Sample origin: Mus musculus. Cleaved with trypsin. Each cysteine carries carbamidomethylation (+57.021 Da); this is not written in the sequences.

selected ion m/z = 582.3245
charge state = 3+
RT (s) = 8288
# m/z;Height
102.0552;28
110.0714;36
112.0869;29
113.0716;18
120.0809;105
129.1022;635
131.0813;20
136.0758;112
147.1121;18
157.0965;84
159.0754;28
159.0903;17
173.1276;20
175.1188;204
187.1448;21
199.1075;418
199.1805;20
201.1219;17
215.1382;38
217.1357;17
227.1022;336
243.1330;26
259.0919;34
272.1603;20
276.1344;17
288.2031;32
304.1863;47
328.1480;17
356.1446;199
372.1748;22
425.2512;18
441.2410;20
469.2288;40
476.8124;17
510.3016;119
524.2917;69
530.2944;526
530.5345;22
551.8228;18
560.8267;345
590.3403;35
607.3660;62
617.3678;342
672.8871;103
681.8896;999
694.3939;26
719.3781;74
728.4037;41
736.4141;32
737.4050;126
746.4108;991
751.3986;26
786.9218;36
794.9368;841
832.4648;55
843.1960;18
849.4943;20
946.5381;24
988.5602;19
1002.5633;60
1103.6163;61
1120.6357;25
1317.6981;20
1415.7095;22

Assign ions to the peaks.
175.1188 [y(1)]; 607.3660 [y(4)]; 304.1863 [y(4)^2]; 736.4141 [y(5)]; 849.4943 [y(6)]; 425.2512 [y(6)^2]; 510.3016 [y(8)^2]; 1120.6357 [y(9)]; 560.8267 [y(9)^2]; 617.3678 [y(10)^2]; 681.8896 [y(11)^2]; 746.4108 [y(12)^2]; 794.9368 [y(13)^2]; 530.2944 [y(13)^3]; 157.0965 [b(2)]; 590.3403 [y(4)-NH3]; 719.3781 [y(5)-NH3]; 832.4648 [y(6)-NH3]; 1002.5633 [y(8)-NH3]; 1103.6163 [y(9)-NH3]; 551.8228 [y(9)-H2O^2]; 672.8871 [y(11)-H2O^2]; 737.4050 [y(12)-H2O^2]; 129.1022 [a(2)]; 131.0813 [internal TG-CO]; 159.0754 [internal TG]; 187.1448 [internal LT-CO]; 199.1075 [internal PE-CO]; 215.1382 [internal LT]; 227.1022 [internal PE]; 243.1330 [internal EL]; 259.0919 [internal EE]; 272.1603 [internal LTG]; 356.1446 [internal PEE]; 372.1748 [internal EEL]; 469.2288 [internal PEEL]; 102.0552 [immonium E]; 112.0869 [immonium R-NH3]; 136.0758 [immonium Y]

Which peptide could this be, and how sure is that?
GVPEELTGLLEYLRR (0.99)